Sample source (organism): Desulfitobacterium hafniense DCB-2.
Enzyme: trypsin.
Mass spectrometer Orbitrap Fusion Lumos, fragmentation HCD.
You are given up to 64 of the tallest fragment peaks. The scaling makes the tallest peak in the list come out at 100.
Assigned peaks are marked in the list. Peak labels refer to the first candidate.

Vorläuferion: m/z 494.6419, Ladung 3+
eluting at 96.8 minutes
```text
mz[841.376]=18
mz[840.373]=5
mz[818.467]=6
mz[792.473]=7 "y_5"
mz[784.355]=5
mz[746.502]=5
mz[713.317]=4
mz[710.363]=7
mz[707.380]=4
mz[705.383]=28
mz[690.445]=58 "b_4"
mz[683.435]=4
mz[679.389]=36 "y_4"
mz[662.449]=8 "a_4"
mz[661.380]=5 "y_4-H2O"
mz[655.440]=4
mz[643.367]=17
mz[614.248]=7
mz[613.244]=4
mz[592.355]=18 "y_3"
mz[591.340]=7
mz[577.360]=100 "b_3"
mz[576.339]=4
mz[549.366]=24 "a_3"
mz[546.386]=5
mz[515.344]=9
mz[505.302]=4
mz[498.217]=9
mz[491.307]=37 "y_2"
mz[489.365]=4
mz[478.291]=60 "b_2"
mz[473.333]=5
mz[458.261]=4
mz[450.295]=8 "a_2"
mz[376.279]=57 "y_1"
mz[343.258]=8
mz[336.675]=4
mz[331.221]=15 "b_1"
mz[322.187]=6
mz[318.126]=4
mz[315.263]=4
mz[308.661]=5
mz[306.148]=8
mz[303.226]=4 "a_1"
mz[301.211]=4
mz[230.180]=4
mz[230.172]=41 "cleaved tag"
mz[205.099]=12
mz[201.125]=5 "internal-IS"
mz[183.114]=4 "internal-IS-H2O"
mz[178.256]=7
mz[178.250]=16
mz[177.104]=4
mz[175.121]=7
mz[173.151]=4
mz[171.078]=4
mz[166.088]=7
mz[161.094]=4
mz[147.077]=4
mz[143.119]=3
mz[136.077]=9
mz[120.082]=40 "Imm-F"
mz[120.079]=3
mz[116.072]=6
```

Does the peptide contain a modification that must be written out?
Yes; a TMT 6/10/11-plex tag on the N-terminus and a TMT 6/10/11-plex tag on K9.

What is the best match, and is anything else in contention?
(tmt)-TFVLISTDK(tmt) (prob. 99%)

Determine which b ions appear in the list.
b1, b2, b3 and b4.